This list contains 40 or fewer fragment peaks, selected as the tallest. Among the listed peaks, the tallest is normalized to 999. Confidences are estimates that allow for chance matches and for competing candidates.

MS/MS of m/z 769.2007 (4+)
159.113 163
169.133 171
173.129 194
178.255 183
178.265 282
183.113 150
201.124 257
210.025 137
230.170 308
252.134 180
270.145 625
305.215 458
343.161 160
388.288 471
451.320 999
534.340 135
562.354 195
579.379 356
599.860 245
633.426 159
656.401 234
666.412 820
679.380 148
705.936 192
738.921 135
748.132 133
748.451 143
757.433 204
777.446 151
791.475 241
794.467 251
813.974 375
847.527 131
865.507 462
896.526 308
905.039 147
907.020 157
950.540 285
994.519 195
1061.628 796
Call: ISSVSEVMK[TMTpro]DSK[TMTpro]LPVAQSQK[TMTpro] [high, 99%]
Monoisotopic mass: 3072.7675 Da; Intensity explained: 64%; Cleavages seen: 12 of 19; Protein match: MICOS complex subunit Mic60 (Immt, Q8CAQ8); Position in protein: 111-130; Organism: Mus musculus; Precursor neutral mass: 3072.774 Da; Order not fixed by the main ion series: I1-S2, S3-V4, S5-V7, M8-K9, S11-K12, P14-V15
Fragment assignments:
- a2, 173.13
- b2-H2O, 183.11
- b2, 201.12
- b3-H2O, 270.15
- tag ion, 305.22
- y1, 451.32
- y2-NH3, 562.35
- y2, 579.38
- int. SK[TMTpro]L, 633.43
- y3, 666.41
- int. MK[TMTpro]D, 679.38
- int. DSK[TMTpro]L, 748.45
- y4-NH3, 777.45
- y13³⁺, 791.48
- y4, 794.47
- y10²⁺, 847.53
- y5, 865.51
- y16³⁺, 896.53
- y11²⁺, 905.04
- b12²⁺, 950.54
- y7, 1061.63

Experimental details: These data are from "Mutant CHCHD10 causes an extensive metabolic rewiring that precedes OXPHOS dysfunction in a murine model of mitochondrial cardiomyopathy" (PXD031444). The sample was taken from Mus musculus. Experimental condition: material: heart. The digest was prepared with trypsin. Which instrument and fragmentation? Orbitrap Fusion Lumos and HCD.